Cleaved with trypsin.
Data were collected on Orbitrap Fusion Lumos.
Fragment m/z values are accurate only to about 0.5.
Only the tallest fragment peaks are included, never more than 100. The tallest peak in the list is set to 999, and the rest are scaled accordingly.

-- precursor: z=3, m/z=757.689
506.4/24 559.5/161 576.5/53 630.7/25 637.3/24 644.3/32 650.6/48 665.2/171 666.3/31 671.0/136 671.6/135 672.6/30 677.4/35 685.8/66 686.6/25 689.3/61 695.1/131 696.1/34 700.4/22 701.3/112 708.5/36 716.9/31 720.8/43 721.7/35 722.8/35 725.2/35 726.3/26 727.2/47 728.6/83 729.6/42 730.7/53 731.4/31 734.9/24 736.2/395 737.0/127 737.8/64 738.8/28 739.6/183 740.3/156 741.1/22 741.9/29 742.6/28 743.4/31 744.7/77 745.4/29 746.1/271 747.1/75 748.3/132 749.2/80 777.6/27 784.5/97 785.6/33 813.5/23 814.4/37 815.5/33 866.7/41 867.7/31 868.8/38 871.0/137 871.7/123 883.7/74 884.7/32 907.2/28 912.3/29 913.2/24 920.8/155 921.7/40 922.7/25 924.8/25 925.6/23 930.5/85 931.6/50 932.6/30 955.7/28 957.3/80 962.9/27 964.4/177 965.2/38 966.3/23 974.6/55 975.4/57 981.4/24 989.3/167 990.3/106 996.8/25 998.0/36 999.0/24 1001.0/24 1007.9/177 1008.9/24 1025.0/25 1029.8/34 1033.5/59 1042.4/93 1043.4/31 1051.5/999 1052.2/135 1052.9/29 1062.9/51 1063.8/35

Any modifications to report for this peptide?
No modifications to list.

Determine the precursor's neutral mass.
Applying (m/z − 1.00728) × 3 yields 2270.045 Da.

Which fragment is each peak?
784.5 y7, 871.0 y16++, 920.8 y17++ +V, 964.4 y18++ +S, 1007.9 y19++ +S, 1051.5 y20++ +S, 701.3 y20+++, 695.1 b14++ or y20-H2O+++, 785.6 y7 13C

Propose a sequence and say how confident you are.
AVSSSVDNAATHFTVYDGTSNK [99%]

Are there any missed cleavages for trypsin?
Missed cleavages: none.

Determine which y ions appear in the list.
y7, y16, y17, y18, y19 and y20.

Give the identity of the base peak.
m/z 1051.5 is y20++: the last 20 residues (SSSVDNAATHFTVYDGTSNK), charge 2+.